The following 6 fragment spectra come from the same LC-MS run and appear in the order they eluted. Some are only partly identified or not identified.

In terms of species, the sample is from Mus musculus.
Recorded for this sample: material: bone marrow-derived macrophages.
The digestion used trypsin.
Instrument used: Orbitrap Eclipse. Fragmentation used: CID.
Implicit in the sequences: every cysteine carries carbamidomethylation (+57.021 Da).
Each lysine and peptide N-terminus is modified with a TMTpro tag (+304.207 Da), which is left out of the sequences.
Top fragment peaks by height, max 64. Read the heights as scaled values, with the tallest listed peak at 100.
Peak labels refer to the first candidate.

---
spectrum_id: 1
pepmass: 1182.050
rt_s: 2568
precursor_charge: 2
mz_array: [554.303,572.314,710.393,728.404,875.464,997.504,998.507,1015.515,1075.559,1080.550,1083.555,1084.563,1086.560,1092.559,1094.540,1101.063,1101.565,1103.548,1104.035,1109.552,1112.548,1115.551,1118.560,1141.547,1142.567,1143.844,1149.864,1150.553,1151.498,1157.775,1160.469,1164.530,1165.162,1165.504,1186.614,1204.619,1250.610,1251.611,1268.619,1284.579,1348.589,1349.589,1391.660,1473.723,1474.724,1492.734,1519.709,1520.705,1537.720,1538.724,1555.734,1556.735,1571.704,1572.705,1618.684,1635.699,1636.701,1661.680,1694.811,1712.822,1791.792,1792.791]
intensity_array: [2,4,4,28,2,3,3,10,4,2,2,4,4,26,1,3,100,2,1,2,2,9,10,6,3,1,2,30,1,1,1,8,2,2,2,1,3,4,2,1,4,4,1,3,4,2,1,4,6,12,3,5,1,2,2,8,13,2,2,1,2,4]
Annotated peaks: {"572.314": "y5", "728.404": "y7", "1015.515": "y10", "1348.589": "b9", "1635.699": "b12", "1791.792": "b14", "554.303": "y5-H2O", "710.393": "y7-H2O", "997.504": "y10-H2O", "875.464": "b6-H3PO4", "1250.610": "b9-H3PO4", "1537.720": "b12-H3PO4", "1571.704": "b12-CH4SO", "1618.684": "b12-NH3", "998.507": "y10-H2O+i", "1251.611": "b9-H3PO4+i", "1349.589": "b9+i", "1572.705": "b12-CH4SO+i", "1636.701": "b12+i", "1792.791": "b14+i"}
Leading candidate: GSNRSS(ph)LM(ox)DTADGVPVNSR [25%]; alternatively GSNRS(ph)SLM(ox)DTADGVPVNSR [20%]; alternatively GS(ph)NRSSLM(ox)DTADGVPVNSR [15%]
The site of the modification is ambiguous.
Measured neutral mass: 2362.085 Da

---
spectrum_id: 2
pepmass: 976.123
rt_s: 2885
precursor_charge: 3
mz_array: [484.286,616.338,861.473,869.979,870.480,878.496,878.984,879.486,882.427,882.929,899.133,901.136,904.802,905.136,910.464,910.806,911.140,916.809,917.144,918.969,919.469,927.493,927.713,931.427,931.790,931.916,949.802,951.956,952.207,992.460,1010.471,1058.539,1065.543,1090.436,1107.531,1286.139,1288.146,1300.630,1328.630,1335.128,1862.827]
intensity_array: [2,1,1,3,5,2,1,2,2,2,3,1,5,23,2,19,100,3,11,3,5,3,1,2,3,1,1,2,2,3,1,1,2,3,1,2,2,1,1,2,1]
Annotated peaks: {"1065.543": "y5", "918.969": "y13(2+)", "1090.436": "b7", "931.427": "b15(2+)", "484.286": "y5-H3PO4(2+)", "869.979": "y13-H3PO4(2+)", "910.464": "y13-NH3(2+)", "927.493": "y14-H3PO4(2+)", "616.338": "b3-H3PO4", "992.460": "b7-H3PO4", "882.427": "b15-H3PO4(2+)", "870.480": "y13-H3PO4(2+)+i", "882.929": "b15-H3PO4(2+)+i", "919.469": "y13(2+)+i"}
Leading candidate: QNS(ph)SSSDSGGSIVRDS(ph)QRYK [30%]; alternatively QNSS(ph)SSDSGGSIVRDS(ph)QRYK [15%]; alternatively QNSSS(ph)SDSGGSIVRDS(ph)QRYK [10%]; alternatively QNSSSS(ph)DSGGSIVRDS(ph)QRYK [5%]
The site of the modification is ambiguous.
Measured neutral mass: 2925.347 Da

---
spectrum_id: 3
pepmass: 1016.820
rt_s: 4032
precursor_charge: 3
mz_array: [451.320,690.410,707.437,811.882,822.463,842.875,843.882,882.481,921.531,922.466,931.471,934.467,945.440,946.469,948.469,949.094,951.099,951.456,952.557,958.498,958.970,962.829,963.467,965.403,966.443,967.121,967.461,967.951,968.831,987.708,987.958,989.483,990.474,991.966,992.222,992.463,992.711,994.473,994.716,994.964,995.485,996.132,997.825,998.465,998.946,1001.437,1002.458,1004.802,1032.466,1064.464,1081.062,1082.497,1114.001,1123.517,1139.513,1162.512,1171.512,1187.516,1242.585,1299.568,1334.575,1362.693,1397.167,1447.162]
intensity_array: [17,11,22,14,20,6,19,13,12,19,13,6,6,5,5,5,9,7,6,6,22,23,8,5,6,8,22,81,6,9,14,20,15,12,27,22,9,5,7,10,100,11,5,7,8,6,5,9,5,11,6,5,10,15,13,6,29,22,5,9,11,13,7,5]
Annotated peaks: {"451.320": "y1", "707.437": "y3", "822.463": "y4", "921.531": "y5", "1362.693": "y8", "931.471": "y12(2+)", "1187.516": "b10", "843.882": "b14(2+)", "965.403": "b15(2+)", "1064.464": "b17(2+)", "1114.001": "b18(2+)", "1171.512": "b19(2+)", "1299.568": "b21(2+)", "690.410": "y3-NH3", "922.466": "y12-H2O(2+)", "1123.517": "b10-CH4SO", "1162.512": "b19-H2O(2+)", "995.485": "parent-CH4SO(3+)"}
Leading candidate: SSGSGSSM(ox)ADERVDY(ph)VVVDQQK [90%]
Chemical formula: C111[13C]14H205N30[15N]4O49PS; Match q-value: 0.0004; Measured neutral mass: 3047.438 Da

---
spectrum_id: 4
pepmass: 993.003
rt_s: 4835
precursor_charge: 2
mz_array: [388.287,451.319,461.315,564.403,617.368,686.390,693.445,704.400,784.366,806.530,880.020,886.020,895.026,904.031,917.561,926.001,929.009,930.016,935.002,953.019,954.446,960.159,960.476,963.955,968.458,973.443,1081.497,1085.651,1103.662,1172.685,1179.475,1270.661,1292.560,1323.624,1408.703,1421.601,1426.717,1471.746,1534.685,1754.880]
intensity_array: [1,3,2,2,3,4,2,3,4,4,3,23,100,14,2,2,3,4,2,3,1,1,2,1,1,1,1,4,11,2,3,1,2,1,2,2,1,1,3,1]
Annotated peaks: {"451.319": "y1", "564.403": "y2", "693.445": "y3", "806.530": "y4", "1103.662": "y7", "1270.661": "y8", "461.315": "b1", "1179.475": "b7", "1292.560": "b8", "1421.601": "b9", "1534.685": "b10", "917.561": "y5-H2O", "1085.651": "y7-H2O", "1172.685": "y8-H3PO4", "1426.717": "y10-H3PO4", "617.368": "b3-H3PO4", "784.366": "b4-H3PO4", "1081.497": "b7-H3PO4", "1323.624": "b9-H3PO4"}
Leading candidate: RSS(ph)S(ph)PAELELK [65%]; alternatively RS(ph)SS(ph)PAELELK [35%]
The site of the modification is ambiguous.
Measured neutral mass: 1983.991 Da

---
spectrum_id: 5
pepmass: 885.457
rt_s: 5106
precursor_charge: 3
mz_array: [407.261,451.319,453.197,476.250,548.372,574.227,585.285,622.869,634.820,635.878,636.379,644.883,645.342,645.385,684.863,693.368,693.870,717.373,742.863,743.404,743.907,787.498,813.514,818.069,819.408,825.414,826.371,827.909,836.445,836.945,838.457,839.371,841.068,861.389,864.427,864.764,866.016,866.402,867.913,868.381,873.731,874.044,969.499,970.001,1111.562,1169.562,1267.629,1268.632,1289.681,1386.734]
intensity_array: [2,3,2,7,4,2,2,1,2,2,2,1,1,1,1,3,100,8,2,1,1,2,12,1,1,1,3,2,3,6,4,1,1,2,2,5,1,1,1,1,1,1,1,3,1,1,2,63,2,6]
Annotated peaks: {"451.319": "y1", "548.372": "y2", "813.514": "y5", "407.261": "y5(2+)", "1289.681": "y9", "645.342": "y9(2+)", "1386.734": "y10", "693.870": "y10(2+)", "743.404": "y11(2+)", "969.499": "y15(2+)", "717.373": "b4", "1169.562": "b8", "1268.632": "b9", "644.883": "y10-H3PO4(2+)", "684.863": "y10-H2O(2+)", "453.197": "int EPPE", "574.227": "int PPPTT(ph)", "645.385": "y10-H3PO4(2+)+i", "743.907": "y11(2+)+i", "970.001": "y15(2+)+i"}
Leading candidate: EGPEPPEEVPPPTT(ph)PPAPK [75%]; alternatively EGPEPPEEVPPPT(ph)TPPAPK [15%]
The site of the modification is ambiguous.
Measured neutral mass: 2653.349 Da

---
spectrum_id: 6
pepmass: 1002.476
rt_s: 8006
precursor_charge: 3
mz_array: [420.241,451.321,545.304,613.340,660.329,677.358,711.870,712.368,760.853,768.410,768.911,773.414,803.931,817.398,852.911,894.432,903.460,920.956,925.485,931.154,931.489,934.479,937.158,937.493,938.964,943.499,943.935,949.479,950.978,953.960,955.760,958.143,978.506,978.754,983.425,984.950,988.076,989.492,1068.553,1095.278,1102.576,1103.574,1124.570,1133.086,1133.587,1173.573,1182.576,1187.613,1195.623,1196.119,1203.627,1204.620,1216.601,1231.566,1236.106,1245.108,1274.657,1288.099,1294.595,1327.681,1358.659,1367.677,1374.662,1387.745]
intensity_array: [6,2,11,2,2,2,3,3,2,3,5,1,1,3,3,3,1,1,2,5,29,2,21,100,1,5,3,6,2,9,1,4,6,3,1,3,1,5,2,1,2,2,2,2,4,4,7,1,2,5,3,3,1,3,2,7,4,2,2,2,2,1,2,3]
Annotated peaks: {"545.304": "y5", "660.329": "y6", "773.414": "y7", "989.492": "y9", "1102.576": "y10", "1203.627": "y11", "1274.657": "y12", "1387.745": "y13", "420.241": "b1", "1068.553": "b9-H3PO4", "677.358": "b11-H3PO4(2+)", "760.853": "b12-H3PO4(2+)", "817.398": "b13-H3PO4(2+)", "852.911": "b14-H3PO4(2+)", "1124.570": "b19-H3PO4(2+)", "1103.574": "y10+i", "1204.620": "y11+i"}
Leading candidate: DGPPS(ph)ALGSRES(ph)LATLSELDLGAER [70%]; alternatively DGPPSALGS(ph)RES(ph)LATLSELDLGAER [15%]; alternatively DGPPS(ph)ALGS(ph)RESLATLSELDLGAER [10%]
The site of the modification is ambiguous.
Measured neutral mass: 3004.406 Da